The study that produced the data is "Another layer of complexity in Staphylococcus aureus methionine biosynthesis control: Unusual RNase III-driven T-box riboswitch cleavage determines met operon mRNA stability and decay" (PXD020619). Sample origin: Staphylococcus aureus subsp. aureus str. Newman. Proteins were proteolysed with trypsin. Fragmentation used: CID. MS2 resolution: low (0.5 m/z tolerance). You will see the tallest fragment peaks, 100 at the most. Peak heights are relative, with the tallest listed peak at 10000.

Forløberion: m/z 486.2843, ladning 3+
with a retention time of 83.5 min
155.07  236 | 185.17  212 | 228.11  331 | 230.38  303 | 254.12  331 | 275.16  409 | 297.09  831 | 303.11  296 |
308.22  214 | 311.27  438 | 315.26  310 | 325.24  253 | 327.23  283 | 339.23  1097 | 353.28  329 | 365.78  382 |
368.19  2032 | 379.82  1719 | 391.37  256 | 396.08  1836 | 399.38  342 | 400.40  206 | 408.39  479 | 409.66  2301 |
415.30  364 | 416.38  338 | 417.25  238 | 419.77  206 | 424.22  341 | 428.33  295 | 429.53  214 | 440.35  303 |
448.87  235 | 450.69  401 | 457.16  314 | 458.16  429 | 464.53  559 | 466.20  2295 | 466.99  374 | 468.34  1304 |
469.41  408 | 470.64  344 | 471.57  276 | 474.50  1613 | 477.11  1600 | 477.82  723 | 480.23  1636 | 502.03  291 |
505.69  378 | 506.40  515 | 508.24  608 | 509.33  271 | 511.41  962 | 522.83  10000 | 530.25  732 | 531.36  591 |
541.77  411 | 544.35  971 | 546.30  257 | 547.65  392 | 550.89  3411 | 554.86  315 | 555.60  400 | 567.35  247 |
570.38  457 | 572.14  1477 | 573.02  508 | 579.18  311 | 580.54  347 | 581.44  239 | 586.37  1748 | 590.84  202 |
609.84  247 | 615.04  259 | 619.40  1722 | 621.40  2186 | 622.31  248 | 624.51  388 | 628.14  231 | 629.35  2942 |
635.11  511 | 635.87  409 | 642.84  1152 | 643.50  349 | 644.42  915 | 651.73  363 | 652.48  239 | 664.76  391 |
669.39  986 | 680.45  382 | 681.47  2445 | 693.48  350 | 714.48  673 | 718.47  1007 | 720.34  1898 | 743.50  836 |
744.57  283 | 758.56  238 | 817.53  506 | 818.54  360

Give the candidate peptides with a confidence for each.
QANVILHGIGDALK(+8)
Chance of being right: 99%
Not ruled out: -

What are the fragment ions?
[(297.09, "b3-NH3+"), (339.23, "y3+"), (379.82, "b7-H2O++"), (409.66, "y8++"), (466.20, "y9++"), (511.41, "y5+"), (522.83, "y10++"), (550.89, "b11-H2O++"), (586.37, "b12-H2O++"), (621.40, "b6-H2O+"), (622.31, "b6-H2O+ 13C"), (624.51, "y6+"), (629.35, "y12++"), (681.47, "y7+")]

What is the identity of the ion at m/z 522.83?
The m/z 522.83 peak is y10++, meaning the last 10 residues (ILHGIGDALK), charge 2+.

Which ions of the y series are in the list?
y3, y5, y6, y7, y8, y9, y10 and y12.